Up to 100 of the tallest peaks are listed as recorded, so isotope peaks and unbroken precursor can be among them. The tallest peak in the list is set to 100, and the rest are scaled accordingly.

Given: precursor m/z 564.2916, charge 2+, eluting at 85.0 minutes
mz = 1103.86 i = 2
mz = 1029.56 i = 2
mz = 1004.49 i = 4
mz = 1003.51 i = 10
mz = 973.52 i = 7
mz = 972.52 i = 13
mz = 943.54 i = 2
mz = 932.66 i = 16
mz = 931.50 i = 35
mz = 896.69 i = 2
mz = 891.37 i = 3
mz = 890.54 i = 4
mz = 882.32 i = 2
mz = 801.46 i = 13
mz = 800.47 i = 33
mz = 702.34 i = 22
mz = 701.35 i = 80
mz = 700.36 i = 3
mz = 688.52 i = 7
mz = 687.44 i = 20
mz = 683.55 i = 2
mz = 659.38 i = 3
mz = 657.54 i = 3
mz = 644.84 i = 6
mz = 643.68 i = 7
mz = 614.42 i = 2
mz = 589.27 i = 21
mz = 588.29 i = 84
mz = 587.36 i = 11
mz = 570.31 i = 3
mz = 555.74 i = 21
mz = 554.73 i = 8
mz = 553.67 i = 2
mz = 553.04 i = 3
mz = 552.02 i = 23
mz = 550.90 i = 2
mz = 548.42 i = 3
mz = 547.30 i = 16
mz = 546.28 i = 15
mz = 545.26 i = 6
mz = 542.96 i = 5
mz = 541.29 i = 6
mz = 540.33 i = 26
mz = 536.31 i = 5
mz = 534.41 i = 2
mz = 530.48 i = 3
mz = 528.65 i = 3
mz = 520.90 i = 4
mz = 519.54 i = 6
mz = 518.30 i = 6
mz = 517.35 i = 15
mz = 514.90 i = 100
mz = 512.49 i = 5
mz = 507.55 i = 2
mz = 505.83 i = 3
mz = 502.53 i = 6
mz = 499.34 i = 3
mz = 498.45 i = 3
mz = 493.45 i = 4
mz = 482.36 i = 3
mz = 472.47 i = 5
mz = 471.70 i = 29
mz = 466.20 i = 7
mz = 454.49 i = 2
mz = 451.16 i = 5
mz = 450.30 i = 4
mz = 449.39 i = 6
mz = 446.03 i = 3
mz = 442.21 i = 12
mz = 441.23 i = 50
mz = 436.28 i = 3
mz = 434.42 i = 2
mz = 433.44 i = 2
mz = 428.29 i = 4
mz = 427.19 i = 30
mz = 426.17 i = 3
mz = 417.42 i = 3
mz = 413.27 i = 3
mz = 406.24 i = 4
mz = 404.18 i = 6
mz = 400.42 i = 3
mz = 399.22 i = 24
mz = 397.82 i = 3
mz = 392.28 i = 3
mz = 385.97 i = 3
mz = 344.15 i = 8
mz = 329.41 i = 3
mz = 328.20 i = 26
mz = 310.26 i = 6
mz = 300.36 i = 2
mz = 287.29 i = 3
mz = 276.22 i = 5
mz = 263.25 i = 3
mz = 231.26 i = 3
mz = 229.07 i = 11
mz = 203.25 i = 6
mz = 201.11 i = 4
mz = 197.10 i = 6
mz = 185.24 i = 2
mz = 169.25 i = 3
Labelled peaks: 287.29 y2 +MH, 344.15 y3 +G, 441.23 y4 +P, 588.29 y5 +F, 701.35 y6 +I, 800.47 y7 +V, 931.50 y8 +M, 514.90 y9++ +P, 197.10 b2 +VP, 328.20 b3 +M, 427.19 b4 +V, 540.33 b5 +I, 687.44 b6 +F, 972.52 b9 +PGM, 310.26 b3-H2O, 169.25 a2, 399.22 a4, 428.29 b4 M+1, 442.21 y4 M+1, 541.29 b5 M+1, 589.27 y5 M+1, 688.52 b6 M+1, 702.34 y6 M+1, 801.46 y7 M+1, 932.66 y8 M+1, 973.52 b9 M+1
Possible identities:
- VPMVIFPGMH (high, 99%)
Precursor error: +1.7 ppm | Intensity explained: 63% | Bond coverage: 9 of 9 | From protein: succinate dehydrogenase (sdhA, Q1D6J1) | Taxon: Myxococcus xanthus | Order taken from the database: none

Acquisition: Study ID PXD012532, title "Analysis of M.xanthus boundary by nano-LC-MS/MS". The sample was prepared from Myxococcus xanthus DK 1622. Experimental condition: strain: DK1622; material: colony cells from interaction zone; medium: CTT agar (1.5%); pairing: wild type with wild type (non-boundary); genotype: wild type. Protein cleavage by trypsin. The mass spectrometer used was LTQ Orbitrap Velos, with CID as the fragmentation method. Fragment masses are of low resolution, good to about 0.5 m/z.